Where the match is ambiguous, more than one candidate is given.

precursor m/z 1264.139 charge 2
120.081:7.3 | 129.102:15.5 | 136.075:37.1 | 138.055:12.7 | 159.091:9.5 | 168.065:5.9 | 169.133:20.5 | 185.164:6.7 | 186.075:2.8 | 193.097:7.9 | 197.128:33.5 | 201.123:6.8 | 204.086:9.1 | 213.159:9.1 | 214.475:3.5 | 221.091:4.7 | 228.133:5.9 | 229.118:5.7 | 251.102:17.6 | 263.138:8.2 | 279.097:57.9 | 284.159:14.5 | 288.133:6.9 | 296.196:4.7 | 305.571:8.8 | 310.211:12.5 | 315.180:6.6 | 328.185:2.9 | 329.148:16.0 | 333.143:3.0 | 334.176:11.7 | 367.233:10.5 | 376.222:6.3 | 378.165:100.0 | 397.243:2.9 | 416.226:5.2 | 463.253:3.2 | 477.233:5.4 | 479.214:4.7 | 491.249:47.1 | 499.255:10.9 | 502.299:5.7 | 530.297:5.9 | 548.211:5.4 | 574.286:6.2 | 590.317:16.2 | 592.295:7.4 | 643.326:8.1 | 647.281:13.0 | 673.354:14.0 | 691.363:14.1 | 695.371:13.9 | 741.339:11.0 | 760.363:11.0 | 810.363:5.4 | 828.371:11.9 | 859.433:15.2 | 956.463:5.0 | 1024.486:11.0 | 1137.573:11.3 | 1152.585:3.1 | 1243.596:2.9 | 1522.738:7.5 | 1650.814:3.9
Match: DYVIVTWKPPNTTTESPVIGYF
Confidence: probable
Intensity explained: 73%
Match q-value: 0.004
Protein's organism: Mus musculus
Observed mass: 2526.263 Da
Termini: one end was not made by the enzyme
Fragment ions:
120.081:7.3 <imm(F)> | 129.102:15.5 <?> | 136.075:37.1 <imm(Y)> | 138.055:12.7 <?> | 159.091:9.5 <imm(W)> | 168.065:5.9 <?> | 169.133:20.5 <int. PV-CO> | 185.164:6.7 <int. VI-CO> | 186.075:2.8 <?> | 193.097:7.9 <int. GY-CO> | 197.128:33.5 <int. PV> | 201.123:6.8 <int. VT> | 204.086:9.1 <?> | 213.159:9.1 <int. VI> | 214.475:3.5 <?> | 221.091:4.7 <int. GY> | 228.133:5.9 <?> | 229.118:5.7 <?> | 251.102:17.6 <a2+> | 263.138:8.2 <int. YV> | 279.097:57.9 <b2+> | 284.159:14.5 <int. SPV> | 288.133:6.9 <int. TW> | 296.196:4.7 <?> | 305.571:8.8 <?> | 310.211:12.5 <int. PVI> | 315.180:6.6 <int. WK> | 328.185:2.9 <?> | 329.148:16.0 <y2+> | 333.143:3.0 <?> | 334.176:11.7 <int. IGY> | 367.233:10.5 <int. PVIG> | 376.222:6.3 <int. YVI> | 378.165:100.0 <b3+> | 397.243:2.9 <int. SPVI> | 416.226:5.2 <int. TWK> | 463.253:3.2 <a4+> | 477.233:5.4 <?> | 479.214:4.7 <?> | 491.249:47.1 <b4+> | 499.255:10.9 <y4+> | 502.299:5.7 <?> | 530.297:5.9 <int. PVIGY> | 548.211:5.4 <?> | 574.286:6.2 <?> | 590.317:16.2 <b5+> | 592.295:7.4 <?> | 643.326:8.1 <?> | 647.281:13.0 <?> | 673.354:14.0 <b6-H2O+> | 691.363:14.1 <b6+> | 695.371:13.9 <y6+> | 741.339:11.0 <?> | 760.363:11.0 <?> | 810.363:5.4 <?> | 828.371:11.9 <?> | 859.433:15.2 <b7-H2O+> | 956.463:5.0 <?> | 1024.486:11.0 <?> | 1137.573:11.3 <?> | 1152.585:3.1 <?> | 1243.596:2.9 <?> | 1522.738:7.5 <y14+> | 1650.814:3.9 <?>

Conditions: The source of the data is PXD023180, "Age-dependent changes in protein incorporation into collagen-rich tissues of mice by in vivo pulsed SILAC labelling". Taxon: Mus musculus. The protein sample was treated with trypsin for digestion. Which fragmentation method? HCD.